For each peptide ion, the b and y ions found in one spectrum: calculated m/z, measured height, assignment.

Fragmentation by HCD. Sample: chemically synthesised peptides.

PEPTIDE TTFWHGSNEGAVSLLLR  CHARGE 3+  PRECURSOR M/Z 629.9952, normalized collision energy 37
-----
peak 175.119 18 [y(1)],
peak 203.103 8 [b(2)],
peak 288.203 9 [y(2)],
peak 350.171 1 [b(3)],
peak 401.287 22 [y(3)],
peak 514.371 19 [y(4)],
peak 559.239 2 [b(10)^2],
peak 601.403 100 [y(5)],
peak 673.309 5 [b(5)],
peak 676.868 7 [y(13)^2],
peak 700.472 38 [y(6)],
peak 730.331 3 [b(6)],
peak 771.509 13 [y(7)],
peak 817.363 1 [b(7)],
peak 828.530 24 [y(8)],
peak 931.406 5 [b(8)],
peak 957.573 2 [y(9)],
peak 1060.448 2 [b(9)],
peak 1071.616 2 [y(10)],
peak 1117.470 11 [b(10)],
peak 1158.648 5 [y(11)],
peak 1188.507 9 [b(11)],
peak 1215.669 14 [y(12)]
-----

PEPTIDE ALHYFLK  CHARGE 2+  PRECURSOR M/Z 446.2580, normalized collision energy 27
-----
peak 147.113 20 [y(1)],
peak 185.128 7 [b(2)],
peak 260.197 8 [y(2)],
peak 322.187 18 [b(3)],
peak 354.197 100 [y(5)^2],
peak 407.265 10 [y(3)],
peak 410.739 19 [y(6)^2],
peak 485.251 9 [b(4)],
peak 570.329 25 [y(4)],
peak 632.319 15 [b(5)],
peak 707.388 34 [y(5)],
peak 745.403 6 [b(6)],
peak 820.472 2 [y(6)]
-----

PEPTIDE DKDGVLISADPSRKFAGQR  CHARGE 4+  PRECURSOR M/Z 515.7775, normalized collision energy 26
-----
peak 244.129 3 [b(2)],
peak 314.669 3 [b(6)^2],
peak 349.533 9 [y(9)^3],
peak 359.156 2 [b(3)],
peak 371.211 3 [b(7)^2],
peak 387.876 2 [y(10)^3],
peak 411.555 3 [y(11)^3],
peak 414.727 3 [b(8)^2],
peak 431.236 2 [y(4)],
peak 440.565 19 [y(12)^3],
peak 478.260 12 [y(13)^3],
peak 507.759 1 [b(10)^2],
peak 515.955 7 [y(14)^3],
peak 523.796 42 [y(9)^2],
peak 581.310 20 [y(10)^2],
peak 606.327 5 [y(17)^3],
peak 616.828 25 [y(11)^2],
peak 628.330 41 [b(6)],
peak 629.330 10 [b(18)^3],
peak 660.344 100 [y(12)^2],
peak 716.886 21 [y(13)^2],
peak 741.414 9 [b(7)],
peak 773.428 3 [y(14)^2],
peak 1014.510 1 [b(10)]
-----

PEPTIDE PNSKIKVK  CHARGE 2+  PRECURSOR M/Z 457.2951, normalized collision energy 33
-----
peak 147.113 100 [y(1)],
peak 212.103 30 [b(2)],
peak 246.181 21 [y(2)],
peak 299.135 10 [b(3)],
peak 374.276 19 [y(3)],
peak 408.769 30 [y(7)^2],
peak 427.230 7 [b(4)],
peak 487.360 17 [y(4)],
peak 540.314 17 [b(5)],
peak 615.455 10 [y(5)],
peak 702.487 38 [y(6)],
peak 767.477 12 [b(7)],
peak 816.530 46 [y(7)]
-----

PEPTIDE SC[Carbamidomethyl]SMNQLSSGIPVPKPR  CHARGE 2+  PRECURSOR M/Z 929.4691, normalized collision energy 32
-----
peak 175.119 7 [y(1)],
peak 248.070 12 [b(2)],
peak 272.172 25 [y(2)],
peak 335.102 17 [b(3)],
peak 400.267 2 [y(3)],
peak 466.142 2 [b(4)],
peak 497.319 58 [y(4)],
peak 580.185 6 [b(5)],
peak 596.388 4 [y(5)],
peak 693.441 100 [y(6)],
peak 696.902 3 [y(13)^2],
peak 708.244 10 [b(6)],
peak 762.422 1 [y(14)^2],
peak 805.938 4 [y(15)^2],
peak 806.525 4 [y(7)],
peak 821.328 7 [b(7)],
peak 863.546 16 [y(8)],
peak 885.953 2 [y(16)^2],
peak 908.360 2 [b(8)],
peak 950.578 23 [y(9)],
peak 1037.610 67 [y(10)],
peak 1052.414 4 [b(10)],
peak 1150.694 34 [y(11)],
peak 1165.498 4 [b(11)],
peak 1278.753 12 [y(12)],
peak 1361.619 2 [b(13)],
peak 1392.796 16 [y(13)],
peak 1523.836 3 [y(14)],
peak 1610.868 4 [y(15)]
-----

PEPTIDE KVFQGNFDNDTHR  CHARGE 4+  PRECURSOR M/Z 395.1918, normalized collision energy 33
-----
peak 156.593 10 [y(2)^2],
peak 175.119 100 [y(1)],
peak 207.116 17 [y(3)^2],
peak 228.171 26 [b(2)],
peak 252.152 7 [b(4)^2],
peak 264.630 7 [y(4)^2],
peak 312.178 47 [y(2)],
peak 321.651 31 [y(5)^2],
peak 375.239 41 [b(3)],
peak 379.165 33 [y(6)^2],
peak 413.226 62 [y(3)],
peak 452.699 16 [y(7)^2],
peak 503.298 3 [b(4)],
peak 528.253 34 [y(4)],
peak 538.231 9 [y(9)^2],
peak 560.319 5 [b(5)],
peak 642.295 40 [y(5)],
peak 674.362 3 [b(6)],
peak 757.322 26 [y(6)],
peak 904.391 2 [y(7)]
-----

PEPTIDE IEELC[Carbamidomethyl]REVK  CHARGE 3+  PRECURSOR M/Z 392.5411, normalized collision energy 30
-----
peak 147.113 86 [y(1)],
peak 243.134 20 [b(2)],
peak 246.181 58 [y(2)],
peak 346.181 11 [y(5)^2],
peak 402.723 40 [y(6)^2],
peak 467.245 46 [y(7)^2],
peak 531.325 15 [y(4)],
peak 531.766 100 [y(8)^2],
peak 691.356 55 [y(5)],
peak 804.440 56 [y(6)],
peak 933.482 9 [y(7)]
-----

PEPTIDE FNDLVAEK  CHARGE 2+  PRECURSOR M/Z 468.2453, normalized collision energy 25
-----
peak 147.113 14 [y(1)],
peak 262.119 42 [b(2)],
peak 276.155 11 [y(2)],
peak 347.193 51 [y(3)],
peak 377.146 22 [b(3)],
peak 394.711 2 [y(7)^2],
peak 446.261 50 [y(4)],
peak 490.230 5 [b(4)],
peak 559.345 24 [y(5)],
peak 589.298 2 [b(5)],
peak 674.372 100 [y(6)],
peak 788.415 66 [y(7)]
-----

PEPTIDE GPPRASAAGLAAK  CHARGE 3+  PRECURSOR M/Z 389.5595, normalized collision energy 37
-----
peak 147.113 100 [y(1)],
peak 155.081 43 [b(2)],
peak 218.150 84 [y(2)],
peak 289.187 51 [y(3)],
peak 354.693 1 [b(8)^2],
peak 402.271 9 [y(4)],
peak 408.235 7 [b(4)],
peak 458.272 1 [y(10)^2],
peak 459.293 24 [y(5)],
peak 479.272 4 [b(5)],
peak 506.799 43 [y(11)^2],
peak 530.330 12 [y(6)],
peak 566.305 9 [b(6)],
peak 601.367 3 [y(7)],
peak 637.342 12 [b(7)],
peak 688.399 1 [y(8)],
peak 708.379 15 [b(8)],
peak 759.436 4 [y(9)],
peak 765.400 12 [b(9)]
-----

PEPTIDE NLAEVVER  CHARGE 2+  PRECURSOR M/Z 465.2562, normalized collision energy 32
-----
peak 175.119 12 [y(1)],
peak 228.134 19 [b(2)],
peak 299.171 7 [b(3)],
peak 304.162 4 [y(2)],
peak 403.230 12 [y(3)],
peak 502.298 22 [y(4)],
peak 631.341 36 [y(5)],
peak 702.378 100 [y(6)],
peak 815.462 3 [y(7)]
-----

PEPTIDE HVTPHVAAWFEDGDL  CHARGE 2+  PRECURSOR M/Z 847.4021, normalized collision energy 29
-----
peak 132.102 16 [y(1)],
peak 237.135 87 [b(2)],
peak 247.129 19 [y(2)],
peak 338.182 28 [b(3)],
peak 371.703 37 [b(7)^2],
peak 407.222 100 [b(8)^2],
peak 419.177 16 [y(4)],
peak 500.262 52 [b(9)^2],
peak 548.220 22 [y(5)],
peak 572.294 23 [b(5)],
peak 573.796 45 [b(10)^2],
peak 638.317 31 [b(11)^2],
peak 671.362 56 [b(6)],
peak 695.288 22 [y(6)],
peak 695.831 59 [b(12)^2],
peak 742.399 44 [b(7)],
peak 781.855 93 [b(14)^2],
peak 813.437 86 [b(8)],
peak 881.368 15 [y(7)],
peak 999.516 63 [b(9)],
peak 1146.584 36 [b(10)],
peak 1259.569 18 [y(11)],
peak 1275.627 24 [b(11)],
peak 1356.622 11 [y(12)],
peak 1457.670 27 [y(13)]
-----

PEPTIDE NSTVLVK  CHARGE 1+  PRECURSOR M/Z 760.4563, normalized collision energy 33
-----
peak 147.113 63 [y(1)],
peak 202.082 54 [b(2)],
peak 246.181 37 [y(2)],
peak 303.130 50 [b(3)],
peak 359.265 73 [y(3)],
peak 402.198 100 [b(4)],
peak 458.334 25 [y(4)],
peak 515.282 56 [b(5)],
peak 559.381 12 [y(5)],
peak 614.351 8 [b(6)],
peak 646.413 6 [y(6)]
-----

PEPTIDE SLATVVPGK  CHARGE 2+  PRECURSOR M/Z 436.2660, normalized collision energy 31
-----
peak 147.113 4 [y(1)],
peak 201.123 31 [b(2)],
peak 204.134 6 [y(2)],
peak 272.160 11 [b(3)],
peak 301.187 100 [y(3)],
peak 400.255 11 [y(4)],
peak 499.324 4 [y(5)],
peak 600.372 7 [y(6)],
peak 671.409 16 [y(7)]
-----

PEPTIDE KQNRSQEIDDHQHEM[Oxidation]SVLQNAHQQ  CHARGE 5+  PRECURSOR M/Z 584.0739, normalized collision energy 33
-----
peak 147.076 11 [y(1)],
peak 275.135 10 [y(2)],
peak 299.141 2 [y(5)^2],
peak 363.170 5 [y(6)^2],
peak 371.701 2 [b(6)^2],
peak 412.194 37 [y(3)],
peak 419.712 6 [y(7)^2],
peak 436.223 8 [b(7)^2],
peak 483.231 21 [y(4)],
peak 492.765 8 [b(8)^2],
peak 493.903 3 [b(12)^3],
peak 539.589 11 [b(13)^3],
peak 550.278 24 [b(9)^2],
peak 582.603 44 [b(14)^3],
peak 597.274 50 [y(5)],
peak 607.792 19 [b(10)^2],
peak 631.615 89 [b(15)^3],
peak 660.626 100 [b(16)^3],
peak 676.321 10 [b(11)^2],
peak 693.648 11 [b(17)^3],
peak 725.333 26 [y(6)],
peak 731.343 5 [b(18)^3],
peak 740.350 10 [b(12)^2],
peak 808.880 8 [b(13)^2],
peak 838.417 18 [y(7)],
peak 871.438 2 [b(7)],
peak 873.401 6 [b(14)^2],
peak 946.919 3 [b(15)^2],
peak 990.435 3 [b(16)^2],
peak 1039.969 3 [b(17)^2],
peak 1099.549 2 [b(9)],
peak 1214.576 2 [b(10)]
-----